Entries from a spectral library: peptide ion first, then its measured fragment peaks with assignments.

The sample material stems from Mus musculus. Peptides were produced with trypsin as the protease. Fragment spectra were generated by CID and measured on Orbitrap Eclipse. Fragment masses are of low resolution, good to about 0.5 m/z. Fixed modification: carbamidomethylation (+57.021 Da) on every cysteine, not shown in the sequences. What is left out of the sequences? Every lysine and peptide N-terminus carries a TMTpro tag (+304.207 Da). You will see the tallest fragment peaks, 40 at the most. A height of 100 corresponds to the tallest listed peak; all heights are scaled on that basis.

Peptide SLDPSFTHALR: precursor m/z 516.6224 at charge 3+
323.18  9
359.38  5 "y3"
372.55  4
403.19  3
416.36  2
421.44  2
451.34  2
452.44  8
455.54  6
456.15  7
464.95  100 "y8^2+"
467.66  2
481.51  3
490.06  3
495.99  17
500.91  8
504.90  5
506.36  5
507.83  10
531.57  3
548.24  2
595.41  2 "b8^2+"
597.60  6 "y5"
604.35  2
619.29  2
620.46  65 "b3"
621.88  3
644.47  2
645.48  4
687.64  4 "b10^2+"
695.49  3
696.63  2
697.44  3
744.54  4 "y6"
786.44  3
804.36  3
831.38  2
841.42  2
903.47  5
904.43  2
Probability correct: 99%

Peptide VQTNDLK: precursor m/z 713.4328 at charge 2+
376.40  5
404.26  18 "b1"
451.29  11 "y1"
524.08  6
524.83  6
564.39  34 "y2"
589.00  14
615.27  21 "b3-18"
616.30  20
617.17  6
633.43  5 "b3"
678.39  29
688.88  6
695.26  6
697.98  13
701.53  11
704.37  14 "parent-18^2+"
704.96  11
761.24  23
762.12  28
862.41  30 "b5"
894.49  6 "y5"
910.54  8
911.43  6
924.73  7
925.49  8
962.28  7
975.39  10 "b6"
989.40  6
992.40  6
1005.62  11 "y6-17"
1022.51  24 "y6"
1091.33  5
1121.63  7
1196.58  9
1253.62  6
1264.52  7
1265.59  10
1270.55  8
1271.65  100
Probability correct: 98%

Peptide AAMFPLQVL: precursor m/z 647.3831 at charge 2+
231.11  2 "y2"
339.18  7
359.15  1 "y3"
411.74  2
438.54  2
451.38  5
468.08  3
476.87  1
531.83  1
532.34  30
534.29  1
550.34  2
567.72  2
569.42  12 "y5"
576.15  2
578.48  4 "b3"
581.43  3
581.94  100
583.04  2
583.73  1
594.62  1
595.15  1
629.43  2
636.48  1
716.35  4 "y6"
725.41  26 "b4"
745.43  1
935.35  3 "b6"
1063.54  8 "b7"
Probability correct: 99%

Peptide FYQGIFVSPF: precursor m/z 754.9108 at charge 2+
263.17  43 "y2"
349.82  5
350.26  36 "y3"
531.06  27
580.45  15
581.02  5
589.03  5
596.45  19 "y5"
614.72  7
623.99  31
634.42  6
648.12  8
673.70  5
679.77  5
741.60  6
742.35  6
743.46  5
777.23  6
780.24  9
781.29  7
818.30  6
857.91  9
886.84  5
887.93  11
894.39  6 "y8"
913.45  40 "b5"
914.27  6 "b5 iso1"
921.00  6
943.35  5
944.35  9
1001.01  6
1011.69  5
1060.49  23 "b6"
1085.26  5
1086.27  5
1159.50  88 "b7"
1160.25  5
1246.53  100 "b8"
1247.45  20 "b8 iso1"
1248.41  4
Probability correct: 99%

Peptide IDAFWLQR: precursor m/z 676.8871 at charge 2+
286.29  4 "y2-17"
390.32  5 "a1"
418.36  15 "b1"
451.31  7
533.46  68 "b2"
588.31  4
604.37  9 "b3"
626.06  11
641.17  4
641.83  4
643.48  5
650.22  4
650.90  4
656.08  5
663.74  4
667.84  8 "parent-18^2+"
668.31  9
716.93  9
749.47  4 "y5"
751.56  21 "b4"
806.57  4
820.47  100 "y6"
821.23  5
821.71  6
935.49  34 "y7"
937.53  31 "b5"
1050.60  23 "b6"
1120.54  7
1123.52  11
1174.62  5
1178.71  17 "b7"
1179.54  4 "b7 iso1"
1180.55  5
1191.60  25
1192.66  88
1194.49  18
1196.55  30
1197.57  54
1198.58  72
1225.47  7
Probability correct: 99%